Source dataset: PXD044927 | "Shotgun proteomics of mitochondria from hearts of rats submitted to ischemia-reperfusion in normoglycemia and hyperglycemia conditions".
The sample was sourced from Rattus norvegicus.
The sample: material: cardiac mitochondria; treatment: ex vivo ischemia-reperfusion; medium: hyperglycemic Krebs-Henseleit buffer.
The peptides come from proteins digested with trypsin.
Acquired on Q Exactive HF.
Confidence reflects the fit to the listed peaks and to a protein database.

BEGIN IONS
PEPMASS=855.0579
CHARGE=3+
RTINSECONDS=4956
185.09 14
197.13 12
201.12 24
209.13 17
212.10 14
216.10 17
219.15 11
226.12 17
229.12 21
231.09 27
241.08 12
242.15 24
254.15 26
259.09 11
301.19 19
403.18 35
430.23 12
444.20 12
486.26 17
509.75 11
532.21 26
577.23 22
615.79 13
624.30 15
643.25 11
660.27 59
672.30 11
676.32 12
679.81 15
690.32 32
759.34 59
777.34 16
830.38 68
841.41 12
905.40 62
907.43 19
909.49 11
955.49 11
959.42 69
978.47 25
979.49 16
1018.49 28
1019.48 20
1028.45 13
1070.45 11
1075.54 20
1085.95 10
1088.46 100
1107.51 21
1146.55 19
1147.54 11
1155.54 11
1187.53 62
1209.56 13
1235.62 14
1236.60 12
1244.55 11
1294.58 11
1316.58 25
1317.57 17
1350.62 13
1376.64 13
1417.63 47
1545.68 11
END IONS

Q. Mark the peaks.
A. y2 +C[+125.0477]R = 403.18, y3 +E = 532.21, y4 +Q = 660.27, y5 +V = 759.34, y6 +A = 830.38, y7 +E = 959.42, y8 +E = 1088.46, y9 +V = 1187.53, y10 +E = 1316.58, y11 +T = 1417.63, y12 +Q = 1545.68, b5 = 577.23, b6 +L = 690.32, b7 +S = 777.34, b8 +Q = 905.40, b9 +L = 1018.49, b9^2 = 509.75, b10 +Q = 1146.55, b11^2 +T = 624.30, b12 +E = 1376.64, y4-17 = 643.25, y8-18 = 1070.45, b6-18 = 672.30, b8-64 = 841.41, b8-18^2 = 444.20, b11-17^2 = 615.79, b12-18^2 = 679.81, LS internal = 201.12, SQ internal = 216.10, DL internal = 229.12, TE internal = 231.09, EE-18 internal = 241.08, QL internal = 242.15, EE internal = 259.09

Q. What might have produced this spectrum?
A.
1) KM[+15.9949]DADLSQLQTEVEEAVQEC[+125.0477]R: 0.99